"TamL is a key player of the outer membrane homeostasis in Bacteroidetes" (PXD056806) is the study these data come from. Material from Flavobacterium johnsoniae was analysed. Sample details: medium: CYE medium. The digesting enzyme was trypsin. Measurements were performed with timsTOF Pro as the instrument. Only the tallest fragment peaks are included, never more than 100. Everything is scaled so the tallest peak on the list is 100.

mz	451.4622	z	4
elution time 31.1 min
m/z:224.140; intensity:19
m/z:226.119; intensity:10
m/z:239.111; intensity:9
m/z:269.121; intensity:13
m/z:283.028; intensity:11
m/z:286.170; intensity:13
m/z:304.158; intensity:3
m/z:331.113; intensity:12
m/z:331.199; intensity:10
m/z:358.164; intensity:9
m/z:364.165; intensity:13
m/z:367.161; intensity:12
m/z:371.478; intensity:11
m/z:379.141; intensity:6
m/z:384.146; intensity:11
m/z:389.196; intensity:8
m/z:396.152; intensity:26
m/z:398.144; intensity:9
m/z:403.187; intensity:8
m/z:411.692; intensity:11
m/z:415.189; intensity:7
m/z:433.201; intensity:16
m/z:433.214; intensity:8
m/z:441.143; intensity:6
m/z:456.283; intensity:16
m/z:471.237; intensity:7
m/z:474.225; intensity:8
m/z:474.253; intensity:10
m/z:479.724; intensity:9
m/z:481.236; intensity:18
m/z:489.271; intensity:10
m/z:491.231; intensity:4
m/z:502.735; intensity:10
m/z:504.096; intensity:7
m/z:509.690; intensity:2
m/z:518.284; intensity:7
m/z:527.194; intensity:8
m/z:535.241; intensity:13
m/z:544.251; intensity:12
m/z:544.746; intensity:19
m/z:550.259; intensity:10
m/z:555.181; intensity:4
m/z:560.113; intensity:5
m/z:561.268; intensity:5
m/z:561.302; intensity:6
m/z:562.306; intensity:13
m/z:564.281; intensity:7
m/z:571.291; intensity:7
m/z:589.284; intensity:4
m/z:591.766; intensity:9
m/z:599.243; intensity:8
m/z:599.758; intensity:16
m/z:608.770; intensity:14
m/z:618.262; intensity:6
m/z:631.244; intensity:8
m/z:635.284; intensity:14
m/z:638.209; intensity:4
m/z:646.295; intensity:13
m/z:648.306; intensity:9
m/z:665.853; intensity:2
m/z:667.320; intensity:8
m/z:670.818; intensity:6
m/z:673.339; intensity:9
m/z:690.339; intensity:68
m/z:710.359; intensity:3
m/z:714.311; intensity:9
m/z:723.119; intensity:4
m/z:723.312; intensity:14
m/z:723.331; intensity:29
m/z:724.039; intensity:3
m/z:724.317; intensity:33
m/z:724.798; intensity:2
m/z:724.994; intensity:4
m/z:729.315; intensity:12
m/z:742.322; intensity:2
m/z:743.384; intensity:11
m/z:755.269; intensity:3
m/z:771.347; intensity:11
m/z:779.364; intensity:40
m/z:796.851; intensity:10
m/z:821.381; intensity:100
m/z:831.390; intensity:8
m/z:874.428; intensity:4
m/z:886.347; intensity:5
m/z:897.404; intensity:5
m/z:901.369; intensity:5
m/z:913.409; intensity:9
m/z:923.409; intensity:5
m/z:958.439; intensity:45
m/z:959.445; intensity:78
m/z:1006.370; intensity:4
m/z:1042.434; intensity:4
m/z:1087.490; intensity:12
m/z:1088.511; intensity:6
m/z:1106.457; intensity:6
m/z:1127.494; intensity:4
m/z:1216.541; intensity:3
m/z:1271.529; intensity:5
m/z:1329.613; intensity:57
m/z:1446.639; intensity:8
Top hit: ASSLDLEEHMEKEER (firm, 99%)
Molecular formula: C73H119N21O30S | Intensity explained: 39% | Bonds covered: 10 of 14 | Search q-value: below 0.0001 | Measured neutral mass: 1801.820 Da
Assignments: 304.158 (y2) | 358.164 (internal DLE) | 396.152 (internal EEH) | 415.189 (y3-H2O) | 433.201 (y3) | 474.225 (b5) | 479.724 (y7(2+)) | 527.194 (internal EEHM) | 535.241 (y8-H2O(2+)) | 544.251 (y8(2+)) | 561.302 (y4) | 599.758 (y9-H2O(2+)) | 608.770 (y9(2+)) | 690.339 (y5) | 714.311 (y11-NH3(2+)) | 779.364 (y12(2+)) | 821.381 (y6) | 958.439 (y7) | 1087.490 (y8) | 1216.541 (y9) | 1329.613 (y10)